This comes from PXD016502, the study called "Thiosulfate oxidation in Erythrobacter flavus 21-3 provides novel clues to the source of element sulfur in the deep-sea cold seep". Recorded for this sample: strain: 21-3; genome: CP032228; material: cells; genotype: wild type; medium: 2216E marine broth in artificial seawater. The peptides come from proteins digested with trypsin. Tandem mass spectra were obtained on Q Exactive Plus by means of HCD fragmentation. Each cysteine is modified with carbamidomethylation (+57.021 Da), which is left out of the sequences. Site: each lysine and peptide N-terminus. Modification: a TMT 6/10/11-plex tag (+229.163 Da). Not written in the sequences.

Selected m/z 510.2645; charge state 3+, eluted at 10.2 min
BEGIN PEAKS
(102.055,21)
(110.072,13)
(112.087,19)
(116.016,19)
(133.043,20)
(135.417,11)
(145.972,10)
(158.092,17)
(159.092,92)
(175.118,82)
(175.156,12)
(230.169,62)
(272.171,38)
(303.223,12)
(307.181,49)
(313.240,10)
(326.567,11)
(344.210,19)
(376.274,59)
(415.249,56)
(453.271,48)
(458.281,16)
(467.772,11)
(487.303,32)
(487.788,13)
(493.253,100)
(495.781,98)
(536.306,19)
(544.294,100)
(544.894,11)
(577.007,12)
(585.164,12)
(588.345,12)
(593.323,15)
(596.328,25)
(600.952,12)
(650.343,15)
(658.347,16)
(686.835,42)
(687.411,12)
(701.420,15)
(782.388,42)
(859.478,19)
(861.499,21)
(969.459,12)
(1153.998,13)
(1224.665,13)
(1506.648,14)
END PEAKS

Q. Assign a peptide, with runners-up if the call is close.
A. NAEWGEANRPR
Estimated confidence: near certain, 99%

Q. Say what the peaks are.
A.
493.253 y(8) 2+
544.294 b(3)
159.092 W immonium
175.118 y(1)
230.169 cleaved tag
415.249 b(2)
307.181 y(5) 2+
782.388 y(7)-NH3
272.171 y(2)
596.328 y(5)-NH3
102.055 E immonium
112.087 R-NH3 immonium
344.210 b(1)
158.092 y(1)-NH3
969.459 b(7)-H2O